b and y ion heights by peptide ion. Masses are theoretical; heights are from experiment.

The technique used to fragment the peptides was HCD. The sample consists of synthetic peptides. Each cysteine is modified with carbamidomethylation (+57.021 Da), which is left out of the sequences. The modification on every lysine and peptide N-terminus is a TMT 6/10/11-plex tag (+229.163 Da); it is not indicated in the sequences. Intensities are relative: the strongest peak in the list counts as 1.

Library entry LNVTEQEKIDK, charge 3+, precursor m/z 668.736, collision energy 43
343.254 [0.62] <b_1+> | 376.276 [1.00] <y_1+> | 457.297 [0.69] <b_2+> | 481.326 [0.08] <y_4++> | 491.303 [0.24] <y_2+>
545.847 [0.03] <y_5++> | 556.366 [0.22] <b_3+> | 604.387 [0.16] <y_3+> | 609.877 [0.03] <y_6++> | 657.413 [0.13] <b_4+>
674.398 [0.02] <y_7++> | 700.911 [0.04] <b_8++> | 724.922 [0.04] <y_8++> | 757.453 [0.01] <b_9++> | 774.456 [0.03] <y_9++>
786.456 [0.14] <b_5+> | 814.967 [0.05] <b_10++> | 831.477 [0.02] <y_10++> | 914.514 [0.08] <b_6+> | 961.645 [0.02] <y_4+>
1043.557 [0.09] <b_7+> | 1090.687 [0.01] <y_5+>

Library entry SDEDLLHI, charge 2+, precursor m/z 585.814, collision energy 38
269.161 [0.68] <y_2+> | 317.202 [0.03] <b_1+> | 382.245 [0.04] <y_3+> | 432.229 [0.11] <b_2+> | 495.329 [0.01] <y_4+>
520.267 [0.04] <b_7++> | 561.272 [0.06] <b_3+> | 676.299 [1.00] <b_4+> | 789.383 [0.70] <b_5+> | 902.467 [0.42] <b_6+>

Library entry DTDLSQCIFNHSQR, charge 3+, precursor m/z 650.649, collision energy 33
175.119 [0.22] <y_1+> | 264.138 [0.16] <y_4++> | 303.178 [0.13] <y_2+> | 321.159 [0.11] <y_5++> | 345.197 [0.06] <b_1+>
390.210 [0.44] <y_3+> | 394.694 [0.19] <y_6++> | 446.245 [0.05] <b_2+> | 451.236 [0.08] <y_7++> | 527.268 [0.38] <y_4+>
531.251 [0.09] <y_8++> | 561.272 [1.00] <b_3+> | 595.280 [0.03] <y_9++> | 638.796 [0.03] <y_10++> | 641.311 [0.55] <y_5+>
674.356 [0.69] <b_4+> | 695.338 [0.02] <y_11++> | 761.388 [0.43] <b_5+> | 780.869 [0.01] <b_11++> | 788.380 [0.85] <y_6+>
889.446 [0.31] <b_6+> | 901.464 [0.25] <y_7+> | 1049.477 [0.15] <b_7+> | 1061.495 [0.19] <y_8+> | 1162.561 [0.03] <b_8+>
1189.553 [0.02] <y_9+> | 1309.630 [0.01] <b_9+> | 1423.672 [0.01] <b_10+>

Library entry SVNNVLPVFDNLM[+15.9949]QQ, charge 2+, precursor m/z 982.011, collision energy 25
147.076 [0.01] <y_1+> | 275.135 [0.14] <y_2+> | 317.202 [0.01] <b_1+> | 416.271 [0.03] <b_2+> | 422.170 [0.22] <y_3+>
530.314 [0.03] <b_3+> | 535.254 [0.04] <y_4+> | 644.357 [0.05] <b_4+> | 649.297 [0.03] <y_5+> | 743.425 [0.31] <b_5+>
764.324 [0.02] <y_6+> | 856.509 [1.00] <b_6+> | 911.393 [0.05] <y_7+> | 953.562 [0.02] <b_7+> | 1052.630 [0.17] <b_8+>
1107.514 [0.26] <y_9+> | 1199.699 [0.08] <b_9+> | 1220.598 [0.05] <y_10+> | 1314.725 [0.05] <b_10+> | 1428.768 [0.04] <b_11+>
1541.853 [0.07] <b_12+> | 1688.888 [0.04] <b_13+>

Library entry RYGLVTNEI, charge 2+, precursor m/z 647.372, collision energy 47
132.102 [0.44] <y_1+> | 261.145 [0.03] <y_2+> | 360.224 [0.78] <b_4++> | 386.271 [0.59] <b_1+> | 409.758 [0.41] <b_5++>
460.282 [0.28] <b_6++> | 517.303 [0.41] <b_7++> | 549.335 [0.09] <b_2+> | 581.825 [0.03] <b_8++> | 606.356 [0.53] <b_3+>
719.440 [1.00] <b_4+> | 818.509 [0.22] <b_5+> | 919.556 [0.09] <b_6+> | 1033.599 [0.16] <b_7+>

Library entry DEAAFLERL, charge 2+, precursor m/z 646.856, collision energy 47
132.102 [0.04] <y_1+> | 288.203 [0.26] <y_2+> | 339.203 [0.02] <y_5++> | 345.197 [0.41] <b_1+> | 417.246 [0.09] <y_3+>
474.240 [0.42] <b_2+> | 530.330 [0.02] <y_4+> | 545.277 [0.64] <b_3+> | 616.314 [1.00] <b_4+> | 677.398 [0.02] <y_5+>
748.435 [0.02] <y_6+> | 763.382 [0.34] <b_5+> | 819.472 [0.05] <y_7+> | 876.466 [0.04] <b_6+> | 948.515 [0.06] <y_8+>

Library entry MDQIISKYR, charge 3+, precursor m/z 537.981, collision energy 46
175.119 [0.49] <y_1+> | 338.182 [0.07] <y_2+> | 361.211 [0.20] <b_1+> | 391.740 [0.03] <y_4++> | 448.282 [0.02] <y_5++>
476.238 [1.00] <b_2+> | 504.824 [0.02] <y_6++> | 568.853 [0.07] <y_7++> | 604.296 [0.89] <b_3+> | 626.367 [0.09] <y_8++>
637.881 [0.02] <b_7++> | 695.440 [0.01] <y_3+> | 717.380 [0.25] <b_4+> | 782.472 [0.12] <y_4+> | 830.464 [0.07] <b_5+>
895.556 [0.13] <y_5+> | 917.496 [0.04] <b_6+> | 1008.640 [0.05] <y_6+> | 1136.699 [0.02] <y_7+> | 1251.726 [0.03] <y_8+>

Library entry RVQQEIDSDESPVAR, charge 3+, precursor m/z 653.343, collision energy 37
175.119 [0.63] <y_1+> | 193.639 [0.12] <b_1++> | 221.642 [0.07] <y_4++> | 243.174 [0.03] <b_2++> | 246.156 [0.10] <y_2+>
265.158 [0.01] <y_5++> | 307.203 [0.19] <b_3++> | 345.224 [0.04] <y_3+> | 371.232 [0.17] <b_4++> | 386.271 [0.07] <b_1+>
435.753 [0.95] <b_5++> | 442.277 [0.34] <y_4+> | 485.340 [0.07] <b_2+> | 492.295 [0.21] <b_6++> | 529.309 [0.52] <y_5+>
549.809 [1.00] <b_7++> | 593.325 [0.10] <b_8++> | 613.398 [0.07] <b_3+> | 650.838 [0.69] <b_9++> | 658.352 [0.49] <y_6+>
715.360 [0.29] <b_10++> | 741.457 [0.02] <b_4+> | 758.876 [0.26] <b_11++> | 773.379 [0.13] <y_7+> | 807.402 [0.03] <b_12++>
856.936 [0.04] <b_13++> | 860.411 [0.40] <y_8+> | 870.500 [0.15] <b_5+> | 892.455 [0.04] <b_14++> | 975.438 [0.34] <y_9+>
983.584 [0.02] <b_6+> | 1088.522 [0.11] <y_10+> | 1098.610 [0.03] <b_7+> | 1217.564 [0.03] <y_11+> | 1300.669 [0.02] <b_9+>
1345.623 [0.01] <y_12+> | 1516.744 [0.01] <b_11+>

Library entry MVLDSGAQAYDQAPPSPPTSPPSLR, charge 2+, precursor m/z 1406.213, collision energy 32
175.119 [0.09] <y_1+> | 288.203 [0.02] <y_2+> | 361.211 [0.21] <b_1+> | 460.279 [0.27] <b_2+> | 472.288 [0.07] <y_4+>
569.341 [0.38] <y_5+> | 573.363 [0.18] <b_3+> | 656.373 [0.09] <y_6+> | 688.390 [0.70] <b_4+> | 757.420 [0.02] <y_7+>
775.422 [0.12] <b_5+> | 832.444 [0.11] <b_6+> | 854.473 [0.11] <y_8+> | 903.481 [0.17] <b_7+> | 951.526 [0.68] <y_9+>
1031.539 [0.24] <b_8+> | 1038.558 [0.04] <y_10+> | 1102.576 [0.20] <b_9+> | 1135.611 [0.12] <y_11+> | 1232.663 [1.00] <y_12+>
1265.640 [0.09] <b_10+> | 1303.700 [0.13] <y_13+> | 1380.667 [0.28] <b_11+> | 1431.759 [0.18] <y_14+> | 1508.725 [0.13] <b_12+>
1546.786 [0.05] <y_15+> | 1579.762 [0.31] <b_13+> | 1709.849 [0.04] <y_16+> | 1780.886 [0.02] <y_17+> | 1860.900 [0.02] <b_16+>

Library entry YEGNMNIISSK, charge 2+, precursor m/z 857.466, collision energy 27
376.276 [0.43] <y_1+> | 393.234 [0.57] <b_1+> | 463.308 [0.44] <y_2+> | 522.276 [0.67] <b_2+> | 550.340 [1.00] <y_3+>
579.298 [0.11] <b_3+> | 663.424 [0.54] <y_4+> | 693.341 [0.22] <b_4+> | 776.508 [0.15] <y_5+> | 824.381 [0.20] <b_5+>
890.551 [0.22] <y_6+> | 938.424 [0.24] <b_6+> | 1021.591 [0.08] <y_7+> | 1051.508 [0.28] <b_7+> | 1135.634 [0.05] <y_8+>
1164.592 [0.26] <b_8+> | 1192.656 [0.22] <y_9+> | 1251.624 [0.09] <b_9+> | 1321.698 [0.15] <y_10+>